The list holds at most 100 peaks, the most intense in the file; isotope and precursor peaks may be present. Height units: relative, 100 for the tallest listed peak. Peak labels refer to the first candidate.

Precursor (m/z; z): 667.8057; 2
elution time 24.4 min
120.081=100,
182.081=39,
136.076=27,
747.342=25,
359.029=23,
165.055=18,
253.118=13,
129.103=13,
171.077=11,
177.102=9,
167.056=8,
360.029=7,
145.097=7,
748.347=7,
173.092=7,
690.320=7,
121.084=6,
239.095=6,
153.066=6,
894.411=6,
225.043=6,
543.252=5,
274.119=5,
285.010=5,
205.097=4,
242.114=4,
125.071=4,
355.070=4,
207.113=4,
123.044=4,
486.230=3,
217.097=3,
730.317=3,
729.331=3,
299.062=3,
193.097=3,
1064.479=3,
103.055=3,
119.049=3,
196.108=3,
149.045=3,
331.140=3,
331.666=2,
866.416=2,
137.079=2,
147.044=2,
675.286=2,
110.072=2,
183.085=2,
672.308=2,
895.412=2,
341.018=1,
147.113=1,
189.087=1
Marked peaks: y1 at 182.081, y2 at 253.118, b5 at 486.230, b6 at 543.252, b7 at 690.320, b8 at 747.342, b9 at 894.411, b7-H2O at 672.308, b8-H2O at 729.331, b8-NH3 at 730.317, b11-H2O at 1064.479, a9 at 866.416, int. TA-CO at 145.097, int. ST-H2O at 171.077, int. TA at 173.092, int. GF-CO at 177.102, int. ST at 189.087, int. GF at 205.097, immonium F at 120.081, immonium Y at 136.076, immonium F+i at 121.084, immonium Y+i at 137.079, y1+i at 183.085, b8+i at 748.347, b9+i at 895.412
Candidates, best first:
1. KANGDGFGFSTAY [99%]
Mods: none
Chemical formula: C60H83N15O20
Calculated monoisotopic mass: 1333.5939 Da
Explained intensity: 66%
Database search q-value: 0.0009
Precursor neutral mass: 1333.597 Da
Specificity: one end was not made by the enzyme
Residues the ladder does not order: K1-D5, S10-T11

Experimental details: Peptides were generated by digestion with trypsin. Mass spectrometer used: Q Exactive.